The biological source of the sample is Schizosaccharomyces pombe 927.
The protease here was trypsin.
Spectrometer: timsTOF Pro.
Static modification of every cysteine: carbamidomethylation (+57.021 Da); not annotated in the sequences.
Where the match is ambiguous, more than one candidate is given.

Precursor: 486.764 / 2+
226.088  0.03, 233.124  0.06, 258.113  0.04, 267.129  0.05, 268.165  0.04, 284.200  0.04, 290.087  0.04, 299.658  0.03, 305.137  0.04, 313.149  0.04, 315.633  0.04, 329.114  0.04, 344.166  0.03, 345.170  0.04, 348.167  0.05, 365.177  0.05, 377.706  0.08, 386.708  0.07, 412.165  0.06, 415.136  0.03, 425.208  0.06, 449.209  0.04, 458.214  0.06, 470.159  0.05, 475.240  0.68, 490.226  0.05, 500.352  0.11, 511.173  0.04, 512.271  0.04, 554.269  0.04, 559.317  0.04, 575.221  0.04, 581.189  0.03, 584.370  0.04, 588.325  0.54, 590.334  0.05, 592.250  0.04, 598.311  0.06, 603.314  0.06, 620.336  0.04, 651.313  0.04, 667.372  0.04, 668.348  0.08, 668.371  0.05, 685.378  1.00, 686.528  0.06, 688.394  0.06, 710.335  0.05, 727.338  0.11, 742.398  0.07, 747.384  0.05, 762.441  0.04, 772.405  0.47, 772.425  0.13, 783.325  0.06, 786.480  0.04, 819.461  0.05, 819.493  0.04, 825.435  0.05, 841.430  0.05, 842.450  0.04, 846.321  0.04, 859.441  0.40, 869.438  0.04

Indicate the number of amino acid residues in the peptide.
9 residues in total.

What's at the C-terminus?
Arginine, R.

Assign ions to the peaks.
475.24	y4
588.33	y5 +L
685.38	y6 +P
772.41	y7 +S
386.71	y7 2+
859.44	y8 +S
458.21	y4-NH3
668.35	y6-NH3
377.71	y7-H2O 2+
841.43	y8-H2O
268.17	int. PLG

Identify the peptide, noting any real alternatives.
LSSPLGGWR
Match probability: 99%

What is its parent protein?
Large ribosomal subunit protein uL30B (rpl702, P25457), residues 214 to 222 (not unique: other genes encoding it, 1).

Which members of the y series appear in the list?
y4, y5, y6, y7 and y8.